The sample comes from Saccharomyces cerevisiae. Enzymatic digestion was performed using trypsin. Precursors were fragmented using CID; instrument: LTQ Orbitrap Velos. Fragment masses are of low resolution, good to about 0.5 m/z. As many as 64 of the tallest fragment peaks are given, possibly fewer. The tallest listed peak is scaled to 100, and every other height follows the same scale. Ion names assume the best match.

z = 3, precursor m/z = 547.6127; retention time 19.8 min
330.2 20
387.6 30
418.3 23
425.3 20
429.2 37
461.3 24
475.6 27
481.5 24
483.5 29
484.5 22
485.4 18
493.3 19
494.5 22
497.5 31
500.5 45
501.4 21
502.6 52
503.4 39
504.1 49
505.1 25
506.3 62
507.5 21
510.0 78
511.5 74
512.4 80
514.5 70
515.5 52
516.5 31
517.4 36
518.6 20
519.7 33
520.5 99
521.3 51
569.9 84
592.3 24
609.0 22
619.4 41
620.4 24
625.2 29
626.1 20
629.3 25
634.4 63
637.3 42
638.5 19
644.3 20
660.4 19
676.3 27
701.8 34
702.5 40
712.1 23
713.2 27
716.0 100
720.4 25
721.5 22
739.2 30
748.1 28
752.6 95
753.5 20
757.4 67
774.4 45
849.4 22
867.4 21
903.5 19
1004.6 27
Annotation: y(7)++ (387.6), b(4) (425.3), y(4) (461.3), y(11)++ (609.0), b(6) (637.3), b(6) isotope (638.5), y(12)++ (644.3), y(6) (660.4), y(13)++ (701.8), b(14)++ (748.1), y(14)++ (752.6), y(7) (774.4), b(8)-H2O (849.4), b(8) (867.4), y(8) (903.5), y(9) (1004.6)
Sequence: HTDAIVTENKANAEK (confidence 0.99)
Elemental formula: C68H113N21O26; Protein's organism: Saccharomyces cerevisiae; Stretches of unproven order: I5-V6, K10-A11, N12-E14